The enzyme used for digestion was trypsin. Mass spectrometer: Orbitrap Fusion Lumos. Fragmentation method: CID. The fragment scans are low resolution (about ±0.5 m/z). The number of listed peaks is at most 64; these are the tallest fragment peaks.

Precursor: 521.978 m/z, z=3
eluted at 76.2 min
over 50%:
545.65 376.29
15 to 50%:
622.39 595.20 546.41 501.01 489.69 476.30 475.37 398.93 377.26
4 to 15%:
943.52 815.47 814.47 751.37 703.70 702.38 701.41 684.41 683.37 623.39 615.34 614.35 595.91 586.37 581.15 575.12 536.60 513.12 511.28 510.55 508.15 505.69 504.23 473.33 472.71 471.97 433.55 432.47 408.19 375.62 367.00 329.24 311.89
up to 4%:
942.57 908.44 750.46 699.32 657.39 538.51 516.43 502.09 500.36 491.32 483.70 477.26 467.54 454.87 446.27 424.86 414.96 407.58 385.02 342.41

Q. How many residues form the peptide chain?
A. 10 amino acid residues.

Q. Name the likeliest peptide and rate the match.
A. (tmt)-AEAISLQM(ox)VK(tmt) - 99%

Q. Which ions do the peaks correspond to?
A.
| m/z | ion |
|---|---|
| 311.89 | y3^2+ |
| 376.29 | y1 |
| 377.26 | y1 isotope |
| 398.93 | b6-H2O^2+ |
| 432.47 | y5^2+ |
| 471.97 | b7^2+ |
| 473.33 | a3 |
| 475.37 | y2 |
| 545.65 | b8^2+ |
| 595.20 | b9^2+ |
| 614.35 | b4 |
| 615.34 | b4 isotope |
| 622.39 | y3 |
| 683.37 | b5-H2O |
| 701.41 | b5 |
| 750.46 | y4 |
| 814.47 | b6 |
| 942.57 | b7 |